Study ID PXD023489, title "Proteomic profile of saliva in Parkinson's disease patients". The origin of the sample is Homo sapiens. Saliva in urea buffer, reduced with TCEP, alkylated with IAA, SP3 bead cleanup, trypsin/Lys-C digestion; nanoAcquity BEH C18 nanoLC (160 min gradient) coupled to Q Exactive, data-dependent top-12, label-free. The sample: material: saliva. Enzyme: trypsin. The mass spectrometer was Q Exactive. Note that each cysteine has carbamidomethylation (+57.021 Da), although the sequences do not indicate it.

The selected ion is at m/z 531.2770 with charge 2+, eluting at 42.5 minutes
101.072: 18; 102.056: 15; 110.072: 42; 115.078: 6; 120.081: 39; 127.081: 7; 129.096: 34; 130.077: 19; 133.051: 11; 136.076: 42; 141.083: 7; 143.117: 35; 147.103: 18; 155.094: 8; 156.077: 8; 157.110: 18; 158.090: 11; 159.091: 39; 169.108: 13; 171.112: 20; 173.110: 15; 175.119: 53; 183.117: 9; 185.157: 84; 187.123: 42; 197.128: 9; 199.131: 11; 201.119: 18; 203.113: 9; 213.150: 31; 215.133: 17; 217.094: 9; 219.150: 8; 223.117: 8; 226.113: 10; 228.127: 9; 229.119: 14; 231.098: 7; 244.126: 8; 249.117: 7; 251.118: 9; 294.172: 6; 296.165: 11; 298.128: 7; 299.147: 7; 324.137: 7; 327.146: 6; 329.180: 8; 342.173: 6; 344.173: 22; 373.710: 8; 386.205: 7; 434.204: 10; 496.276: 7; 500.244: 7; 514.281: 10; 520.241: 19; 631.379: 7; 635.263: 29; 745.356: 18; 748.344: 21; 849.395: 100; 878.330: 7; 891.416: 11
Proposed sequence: VITDLDETR
How sure: 95%
Also possible: n/a
Error: -0.6 ppm
Matched intensity: 21%
Bonds covered: 4 of 8
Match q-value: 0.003
Protein's organism: Homo sapiens
Termini: one end was not made by the enzyme
Residues whose order the peaks leave open: V1-I2, D4-L5, D6-T8
Peak assignments: Imm-E (102.056) | y1-H2O (157.110) | y1-NH3 (158.090) | y1 (175.119) | y4 (520.241) | y6 (748.344) | y7 (849.395)